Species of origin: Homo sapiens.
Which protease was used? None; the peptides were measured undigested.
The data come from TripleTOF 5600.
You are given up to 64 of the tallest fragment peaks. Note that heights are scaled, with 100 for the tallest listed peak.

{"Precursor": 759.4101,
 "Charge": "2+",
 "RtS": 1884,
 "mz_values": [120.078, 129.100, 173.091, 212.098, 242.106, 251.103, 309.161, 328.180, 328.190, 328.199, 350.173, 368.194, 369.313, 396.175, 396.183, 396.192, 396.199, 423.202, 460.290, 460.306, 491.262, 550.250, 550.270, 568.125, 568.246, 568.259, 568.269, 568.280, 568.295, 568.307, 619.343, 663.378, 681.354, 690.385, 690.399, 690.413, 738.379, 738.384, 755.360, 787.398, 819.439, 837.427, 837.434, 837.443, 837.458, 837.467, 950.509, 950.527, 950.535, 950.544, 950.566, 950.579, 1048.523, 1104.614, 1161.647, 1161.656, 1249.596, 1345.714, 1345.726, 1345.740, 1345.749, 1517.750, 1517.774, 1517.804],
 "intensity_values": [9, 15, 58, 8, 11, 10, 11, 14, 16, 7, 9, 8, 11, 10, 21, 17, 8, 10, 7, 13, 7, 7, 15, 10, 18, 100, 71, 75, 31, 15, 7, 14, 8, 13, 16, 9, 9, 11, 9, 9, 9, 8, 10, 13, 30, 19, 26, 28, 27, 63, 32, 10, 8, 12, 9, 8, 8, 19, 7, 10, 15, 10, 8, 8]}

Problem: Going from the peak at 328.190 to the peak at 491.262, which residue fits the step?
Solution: With a residue mass of 163.063, tyrosine (Y) matches the gap of 163.072.

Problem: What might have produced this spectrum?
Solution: IVDYKAFIPGGPSPG
Conf.: 0.99
Other contenders: none close

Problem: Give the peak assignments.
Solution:
mz,ion
173.091,y2
568.269,y7
681.354,y8
328.190,b3
491.262,b4
619.343,b5
690.385,b6
837.458,b7
950.535,b8
1104.614,b10
1161.647,b11
1345.714,b13
242.106,y3-H2O
396.192,y5-H2O
550.270,y7-H2O
819.439,b7-H2O
1517.804,p
309.161,int(PGGP)
460.290,int(KAFI)
120.078,immonium F

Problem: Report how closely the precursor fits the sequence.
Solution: By calculation the m/z is 759.4036, which means an error of +8.6 ppm.

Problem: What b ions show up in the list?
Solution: b3, b4, b5, b6, b7, b8, b10, b11 and b13.